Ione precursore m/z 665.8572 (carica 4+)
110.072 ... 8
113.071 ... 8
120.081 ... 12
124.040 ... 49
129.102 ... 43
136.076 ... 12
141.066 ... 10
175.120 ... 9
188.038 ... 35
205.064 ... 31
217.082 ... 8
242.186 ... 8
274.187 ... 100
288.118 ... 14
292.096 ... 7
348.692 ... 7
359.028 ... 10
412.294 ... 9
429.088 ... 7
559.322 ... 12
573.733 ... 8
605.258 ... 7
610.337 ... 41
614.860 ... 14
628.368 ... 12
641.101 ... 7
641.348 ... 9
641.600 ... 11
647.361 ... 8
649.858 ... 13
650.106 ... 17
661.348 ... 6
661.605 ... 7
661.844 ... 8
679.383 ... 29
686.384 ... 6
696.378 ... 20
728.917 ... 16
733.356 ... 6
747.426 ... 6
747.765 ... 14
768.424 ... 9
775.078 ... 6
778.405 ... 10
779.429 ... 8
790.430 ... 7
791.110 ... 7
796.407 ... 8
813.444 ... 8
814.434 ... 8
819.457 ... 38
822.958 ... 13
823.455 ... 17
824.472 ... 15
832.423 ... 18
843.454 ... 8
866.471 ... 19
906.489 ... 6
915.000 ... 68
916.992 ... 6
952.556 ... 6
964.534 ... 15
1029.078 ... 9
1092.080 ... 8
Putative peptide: GM[Oxidation]SEALKVPSSTVEYLKKHGIDVR, almost certain
Cleavages seen: 17 of 23; Source protein: Mth938 domain-containing protein (AAMDC, Q9H7C9)
Peak assignments:
mz,ion
110.072,immonium H
136.076,immonium Y
141.066,b2-CH4SO+
175.120,y1+
205.064,b2+
217.082,int(SE)
242.186,int(LK)
274.187,y2+
288.118,int(SEA)
292.096,b3+
348.692,y6++
412.294,int(ALKV)
559.322,y5+
605.258,b6+
610.337,y16+++
614.860,y10++
649.858,parent-CH4SO++++
650.106,parent-CH4SO++++ isotope
661.348,parent-H2O++++
661.605,parent-NH3++++
679.383,y11++
696.378,y6+
728.917,y12++
733.356,b7+
747.426,y20+++
747.765,y20+++ isotope
768.424,b8-CH4SO+
796.407,b22+++
814.434,y14-NH3++
819.457,y22+++
822.958,y14++
823.455,y14++ isotope
824.472,y7+
832.423,b8+
866.471,y15++
906.489,y16-NH3++
915.000,y16++
952.556,y8+
964.534,y17++

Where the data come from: Taxonomy: Homo sapiens. The sample: strain: Jurkat; extract: K-GG peptide immunoprecipitation; method: SILAC triple labelling (light/medium/heavy), basic reversed-phase fractionation; fraction: basic reversed-phase fraction 5. The peptides come from proteins digested with trypsin. Dissociation method: HCD.